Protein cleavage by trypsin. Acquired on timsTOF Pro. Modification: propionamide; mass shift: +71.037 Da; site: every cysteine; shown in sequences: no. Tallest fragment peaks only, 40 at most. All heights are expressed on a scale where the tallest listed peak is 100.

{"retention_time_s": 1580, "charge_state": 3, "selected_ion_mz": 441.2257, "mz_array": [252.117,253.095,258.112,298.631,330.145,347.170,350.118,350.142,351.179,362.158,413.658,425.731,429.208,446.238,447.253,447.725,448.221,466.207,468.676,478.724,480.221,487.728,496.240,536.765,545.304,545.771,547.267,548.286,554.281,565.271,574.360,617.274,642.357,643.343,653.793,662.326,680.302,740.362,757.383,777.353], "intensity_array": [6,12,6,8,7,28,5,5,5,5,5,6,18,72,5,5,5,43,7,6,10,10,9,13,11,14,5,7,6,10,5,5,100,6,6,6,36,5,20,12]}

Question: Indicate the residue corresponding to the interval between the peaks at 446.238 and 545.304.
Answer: A residue mass of 99.068, that of valine (V), matches the observed gap of 99.066.

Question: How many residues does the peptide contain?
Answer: It has 12 residues.

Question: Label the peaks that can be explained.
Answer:
347.17	y3 +GDR
446.24	y4 +V
545.30	y5 +V
642.36	y6 +P
757.38	y7 +D
447.73	y8++ +H
554.28	y10++ +VN
565.27	b5
680.30	b6 +D
777.35	b7 +P
330.15	y3-NH3
429.21	y4-NH3
740.36	y7-NH3
545.77	y10-NH3++
547.27	b5-H2O
253.10	int(HD)
351.18	int(VNH)
466.21	int(VNHD)

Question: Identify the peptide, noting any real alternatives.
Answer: DVVNHDPVVGDR
Match probability: 99%
Not ruled out: -

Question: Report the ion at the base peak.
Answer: Ion: y6. m/z: 642.357. Corresponds to the last 6 residues (PVVGDR), charge 1+.

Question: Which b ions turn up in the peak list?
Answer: b5, b6 and b7.

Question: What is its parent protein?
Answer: Glycogen phosphorylase, brain form (PYGB, P11216), residues 629 to 640 (not unique: other genes encoding it, 1).

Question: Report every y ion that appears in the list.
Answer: y3, y4, y5, y6, y7, y8 and y10.